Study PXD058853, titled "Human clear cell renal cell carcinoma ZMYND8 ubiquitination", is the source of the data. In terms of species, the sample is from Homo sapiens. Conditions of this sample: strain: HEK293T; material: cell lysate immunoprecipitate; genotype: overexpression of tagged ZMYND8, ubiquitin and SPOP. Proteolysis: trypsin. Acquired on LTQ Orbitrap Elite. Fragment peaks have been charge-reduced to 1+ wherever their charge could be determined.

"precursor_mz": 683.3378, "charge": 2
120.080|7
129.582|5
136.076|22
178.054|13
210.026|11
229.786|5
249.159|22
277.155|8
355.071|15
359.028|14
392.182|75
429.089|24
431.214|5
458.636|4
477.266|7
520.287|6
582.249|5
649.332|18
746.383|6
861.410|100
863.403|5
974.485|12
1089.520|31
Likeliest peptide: LYDLPDEPFTR, 99%
PTMs: none | Monoisotopic mass: 1364.6612 Da | Species: Homo sapiens
Labelled peaks: 120.080 -> immonium F, 136.076 -> immonium Y, 249.159 -> a(2), 277.155 -> b(2), 392.182 -> b(3), 520.287 -> y(4), 649.332 -> y(5), 861.410 -> y(7), 974.485 -> y(8), 1089.520 -> y(9)